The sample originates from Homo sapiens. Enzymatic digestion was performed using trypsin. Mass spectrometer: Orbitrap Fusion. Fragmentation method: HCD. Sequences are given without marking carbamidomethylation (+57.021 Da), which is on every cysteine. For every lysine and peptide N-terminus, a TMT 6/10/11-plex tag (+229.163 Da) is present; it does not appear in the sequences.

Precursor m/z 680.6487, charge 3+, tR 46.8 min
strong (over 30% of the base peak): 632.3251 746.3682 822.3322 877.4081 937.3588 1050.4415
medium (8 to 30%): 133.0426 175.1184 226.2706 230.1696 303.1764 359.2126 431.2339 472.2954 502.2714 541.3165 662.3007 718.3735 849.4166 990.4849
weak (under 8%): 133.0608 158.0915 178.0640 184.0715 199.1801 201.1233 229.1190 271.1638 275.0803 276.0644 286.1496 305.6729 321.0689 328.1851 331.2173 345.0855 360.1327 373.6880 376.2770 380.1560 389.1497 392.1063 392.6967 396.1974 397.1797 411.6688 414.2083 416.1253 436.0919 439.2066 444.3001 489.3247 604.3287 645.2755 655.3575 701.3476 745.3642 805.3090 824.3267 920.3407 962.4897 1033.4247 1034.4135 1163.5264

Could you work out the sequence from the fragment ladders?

The precursor ion at m/z 680.6487 carries charge 3+, so its neutral mass is 2038.924 Da.

Beginning at water plus a proton (19.018), read the y ions from the C-terminus:
y1 175.1184: +156.1006 = R
y2 303.1764: +128.0580 = Q
y3 431.2339: +128.0575 = Q
y4 502.2714: +71.0375 = A
y5 662.3007: +160.0293 = C(+57.02)
y6 822.3322: +160.0315 = C(+57.02)
y7 937.3588: +115.0266 = D
y8 1050.4415: +113.0827 = L/I
y9 1163.5264: +113.0849 = L/I
Between the last y ion and the whole peptide (MH+): 876.41 = a stretch of undetermined residues

The b-ion series, read from the N-terminus, with a start of 1.007 (one proton):
b1 359.2126: +358.2053 = E with the terminal +229.16
b2 472.2954: +113.0828 = L/I
b3 632.3251: +160.0297 = C(+57.02)
b4 746.3682: +114.0431 = N
b5 877.4081: +131.0399 = M
b6 990.4849: +113.0768 = L/I

matched_peptide = ELCNMILDCCAQQR; calculated_mass = 2038.926 Da. Caveat: nothing in these steps tells L from I.

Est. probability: 0.99
Peak annotations: y1 175.1184, y2 303.1764, y3 431.2339, y4 502.2714, y5 662.3007, y6 822.3322, y6²⁺ 411.6688, y7 937.3588, y8 1050.4415, y9 1163.5264, b1 359.2126, b2 472.2954, b3 632.3251, b4 746.3682, b5 877.4081, b6 990.4849, y1-NH3 158.0915, y2-NH3 286.1496, y3-NH3 414.2083, y5-NH3 645.2755, y6-NH3 805.3090, y8-NH3 1033.4247, a1 331.2173, a2 444.3001, a3 604.3287, a4 718.3735, a5 849.4166, int(LD-CO) 201.1233, int(LD) 229.1190, int(CN) 275.0803, int(DC) 276.0644, int(CC) 321.0689, int(CAQ) 360.1327, int(LDC) 389.1497, int(CCA) 392.1063, int(DCC) 436.0919, Imm-C(cam) 133.0426, whole tag 230.1696